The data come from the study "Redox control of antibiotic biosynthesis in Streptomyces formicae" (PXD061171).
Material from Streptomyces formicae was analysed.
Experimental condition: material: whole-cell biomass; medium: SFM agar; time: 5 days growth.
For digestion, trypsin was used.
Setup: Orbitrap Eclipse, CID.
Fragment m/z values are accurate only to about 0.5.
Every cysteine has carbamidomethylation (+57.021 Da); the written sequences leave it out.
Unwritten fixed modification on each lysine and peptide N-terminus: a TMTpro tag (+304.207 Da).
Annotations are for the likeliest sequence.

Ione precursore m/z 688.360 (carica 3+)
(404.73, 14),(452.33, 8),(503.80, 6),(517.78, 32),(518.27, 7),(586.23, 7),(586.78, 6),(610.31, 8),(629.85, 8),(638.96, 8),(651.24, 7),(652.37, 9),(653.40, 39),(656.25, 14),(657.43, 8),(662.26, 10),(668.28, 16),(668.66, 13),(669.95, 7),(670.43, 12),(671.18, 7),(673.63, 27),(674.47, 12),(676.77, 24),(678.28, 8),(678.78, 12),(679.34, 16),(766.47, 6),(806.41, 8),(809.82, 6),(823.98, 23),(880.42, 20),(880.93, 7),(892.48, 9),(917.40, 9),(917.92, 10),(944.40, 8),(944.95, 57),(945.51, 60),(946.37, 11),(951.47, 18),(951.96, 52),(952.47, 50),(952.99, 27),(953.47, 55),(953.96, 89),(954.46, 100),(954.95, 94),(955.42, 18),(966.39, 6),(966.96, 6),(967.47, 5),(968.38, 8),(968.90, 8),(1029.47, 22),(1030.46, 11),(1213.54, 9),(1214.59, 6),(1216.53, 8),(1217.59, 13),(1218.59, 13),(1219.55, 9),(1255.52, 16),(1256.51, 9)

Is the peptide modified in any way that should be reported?
Nope.

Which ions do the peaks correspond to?
b4^2+ 404.73, b1 452.33, b6^2+ 517.78, b8^2+ 629.85, b3 652.37, y13^2+ 806.41, b11^2+ 823.98, b12^2+ 880.42, y7 892.48, b13^2+ 944.95, y8 1029.47, y8 isotope 1030.46, y10 1255.52, y10 isotope 1256.51

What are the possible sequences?
FTVRPEHSDSWIER
How sure: 99%

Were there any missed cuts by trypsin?
Zero.